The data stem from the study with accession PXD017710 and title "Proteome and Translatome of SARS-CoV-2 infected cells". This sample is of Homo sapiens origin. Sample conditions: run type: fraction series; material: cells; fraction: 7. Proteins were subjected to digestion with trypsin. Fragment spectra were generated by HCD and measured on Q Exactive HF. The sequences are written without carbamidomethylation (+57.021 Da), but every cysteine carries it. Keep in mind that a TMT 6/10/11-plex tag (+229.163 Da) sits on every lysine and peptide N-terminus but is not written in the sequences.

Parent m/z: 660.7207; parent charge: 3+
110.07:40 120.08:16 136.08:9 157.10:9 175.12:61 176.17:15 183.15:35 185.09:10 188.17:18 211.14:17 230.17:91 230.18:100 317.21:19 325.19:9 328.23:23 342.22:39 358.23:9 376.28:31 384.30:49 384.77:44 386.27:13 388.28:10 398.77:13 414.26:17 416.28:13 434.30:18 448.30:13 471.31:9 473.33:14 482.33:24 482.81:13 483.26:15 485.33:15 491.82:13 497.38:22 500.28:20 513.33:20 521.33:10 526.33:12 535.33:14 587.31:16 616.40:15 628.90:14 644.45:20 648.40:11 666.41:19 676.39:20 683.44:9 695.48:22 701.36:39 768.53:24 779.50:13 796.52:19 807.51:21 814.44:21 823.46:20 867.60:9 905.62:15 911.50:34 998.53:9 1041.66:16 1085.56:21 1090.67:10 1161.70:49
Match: RIPSIVSSPLNSPLDR (prob. 99%)
Calculated monoisotopic mass: 1979.1367 Da
Precursor mass error: +1.8 ppm
Protein: Nuclear pore complex protein Nup153 (NUP153, P49790)
Organism: Homo sapiens
Residues whose order the peaks leave open: I2-S4, P13-D15
Assignments:
y1+ 175.12
y4+ 500.28
y5+ 587.31
y6+ 701.36
y7+ 814.44
y8+ 911.50
y9+ 998.53
y10+ 1085.56
b1+ 386.27
b4+ 683.44
b4++ 342.22
b5+ 796.52
b5++ 398.77
b6++ 448.30
b7++ 491.82
b8++ 535.33
y4-NH3+ 483.26
b2-NH3+ 482.33
b4-NH3+ 666.41
b5-NH3+ 779.50
b7-H2O++ 482.81
b8-H2O++ 526.33
a5+ 768.53
int(PLN) 325.19
whole tag 230.17